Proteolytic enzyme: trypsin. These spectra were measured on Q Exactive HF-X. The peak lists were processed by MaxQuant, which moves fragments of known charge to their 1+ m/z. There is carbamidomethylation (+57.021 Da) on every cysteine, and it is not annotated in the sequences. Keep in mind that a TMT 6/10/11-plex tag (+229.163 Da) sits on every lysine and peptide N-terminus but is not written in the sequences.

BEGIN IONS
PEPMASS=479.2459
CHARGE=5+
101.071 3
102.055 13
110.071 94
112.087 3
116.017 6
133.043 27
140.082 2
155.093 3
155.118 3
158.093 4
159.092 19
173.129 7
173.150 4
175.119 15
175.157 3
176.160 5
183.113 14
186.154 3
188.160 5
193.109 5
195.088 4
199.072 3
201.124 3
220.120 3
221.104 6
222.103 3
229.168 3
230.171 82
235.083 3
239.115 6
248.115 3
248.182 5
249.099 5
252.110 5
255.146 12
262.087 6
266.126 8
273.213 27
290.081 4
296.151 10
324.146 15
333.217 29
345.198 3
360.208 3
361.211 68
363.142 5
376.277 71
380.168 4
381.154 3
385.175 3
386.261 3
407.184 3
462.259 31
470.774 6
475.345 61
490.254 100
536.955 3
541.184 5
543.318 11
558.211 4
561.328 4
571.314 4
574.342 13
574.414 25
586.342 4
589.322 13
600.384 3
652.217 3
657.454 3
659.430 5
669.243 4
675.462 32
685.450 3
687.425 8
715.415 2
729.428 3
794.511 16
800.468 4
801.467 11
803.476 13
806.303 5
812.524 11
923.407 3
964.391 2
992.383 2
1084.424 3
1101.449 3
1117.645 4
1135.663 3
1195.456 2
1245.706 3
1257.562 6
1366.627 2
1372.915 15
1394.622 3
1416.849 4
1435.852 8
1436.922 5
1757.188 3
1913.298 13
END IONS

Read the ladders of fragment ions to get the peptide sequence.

The precursor m/z of 479.2459 at charge 5+ translates to a neutral mass of 2391.193 Da.

Stepping through the y ions from the C-terminus, beginning from water plus a proton (19.018):
y1 376.277: +357.259 = K(+229.16)
y2 475.345: +99.068 = V
y3 574.414: +99.069 = V
y4 675.462: +101.048 = T
y5 812.524: +137.062 = H
y7 1135.663: +323.139 = a gap that may be H + W (this step gives no order)
The gap from the last y ion to the whole peptide (MH+) is 1256.54, which corresponds to a gap, not read here

The b ions, taken from the N-terminus, build up from a proton (1.007):
b1 361.211: +360.204 = M with the terminal +229.16
b2 490.254: +129.043 = E
b3 589.322: +99.068 = V
b 1257.562: +668.240 = a gap, not read here
b 1394.622: +137.060 = H

Joining the ladders at b 1394.622 and y 812.524: 186.06 = W

Partial sequence: MEV<gap 668.240>HWHTVVK.

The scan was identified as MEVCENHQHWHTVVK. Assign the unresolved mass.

668.240: C[Carbamidomethyl]ENHQ, 668.234 by calculation
Its calculated mass is 2391.198 Da, and the precursor gives 2391.193.

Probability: 99%
Assigned peaks: 101.07: imm(Q), 102.06: imm(E), 110.07: imm(H), 133.04: imm(C(cam)), 159.09: imm(W), 173.13: internal TV-CO, 183.11: internal TV-H2O, 201.12: internal TV, 221.10: internal HT-H2O, 230.17: cleaved tag, 239.12: internal HT, 252.11: internal NH, 262.09: internal CE-CO, 266.13: internal HQ, 290.08: internal CE, 296.15: internal HW-CO, 324.15: internal HW, 333.22: a1, 361.21: b1, 363.14: internal ENH-H2O, 376.28: y1, 380.17: internal NHQ, 381.15: internal ENH, 462.26: a2, 475.35: y2, 490.25: b2, 541.18: internal CENH, 561.33: a3, 571.31: b3-H2O, 574.41: y3, 589.32: b3, 657.45: y4-H2O, 675.46: y4, 794.51: y5-H2O, 812.52: y5, 1117.65: y7-H2O, 1135.66: y7, 1245.71: y8-H2O, 1257.56: b8, 1366.63: a9, 1394.62: b9